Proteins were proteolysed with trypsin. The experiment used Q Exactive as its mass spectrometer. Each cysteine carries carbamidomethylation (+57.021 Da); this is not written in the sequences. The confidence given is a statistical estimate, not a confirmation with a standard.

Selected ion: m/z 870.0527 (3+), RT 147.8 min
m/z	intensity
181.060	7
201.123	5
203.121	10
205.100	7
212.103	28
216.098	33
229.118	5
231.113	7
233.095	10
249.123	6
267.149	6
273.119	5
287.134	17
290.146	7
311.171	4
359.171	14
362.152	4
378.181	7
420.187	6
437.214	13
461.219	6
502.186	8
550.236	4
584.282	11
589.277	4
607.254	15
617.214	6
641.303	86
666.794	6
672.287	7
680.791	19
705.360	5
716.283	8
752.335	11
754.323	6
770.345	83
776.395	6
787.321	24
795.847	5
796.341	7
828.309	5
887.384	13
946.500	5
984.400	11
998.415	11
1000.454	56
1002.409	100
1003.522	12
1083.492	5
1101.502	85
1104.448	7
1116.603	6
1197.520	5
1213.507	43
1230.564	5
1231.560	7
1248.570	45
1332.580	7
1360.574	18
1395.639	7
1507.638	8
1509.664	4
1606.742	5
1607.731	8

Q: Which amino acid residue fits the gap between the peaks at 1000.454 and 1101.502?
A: The observed gap, 101.048, agrees with the residue mass of threonine (T), 101.048.

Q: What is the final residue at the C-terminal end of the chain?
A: Arginine, symbol R.

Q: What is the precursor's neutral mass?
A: With 1.00728 as the proton mass, (m/z − 1.00728) × 3 = 2607.136 Da.

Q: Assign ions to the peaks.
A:
201.123 int VE-CO
205.100 int TM-CO
212.103 int PN
216.098 b2
229.118 int VE
231.113 int FT-H2O
233.095 int TM
249.123 int FT
273.119 y2-NH3
287.134 b3
290.146 y2
359.171 int PNF
420.187 y3-NH3
437.214 y3
502.186 int DRDD
550.236 b10++
584.282 y4
607.254 b11++
641.303 y5
680.791 b12++
752.335 y6-H2O
754.323 b13++
770.345 y6
795.847 b14-H2O++
796.341 b14-NH3++
887.384 b8
984.400 b9-H2O
1000.454 y8
1002.409 b9
1083.492 y9-H2O
1101.502 y9
1213.507 b11
1230.564 y10-H2O
1231.560 y10-H2O isotope
1248.570 y10
1332.580 a12
1360.574 b12
1395.639 y11
1507.638 b13
1606.742 y13

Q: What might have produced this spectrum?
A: SQAVDRDDDPNFFTMVEGFFDR - very strong

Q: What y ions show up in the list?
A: y2, y3, y4, y5, y6, y8, y9, y10, y11 and y13.

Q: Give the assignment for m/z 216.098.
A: The peak at m/z 216.098 comes from b2, that is, the first 2 residues (SQ), charge 1+.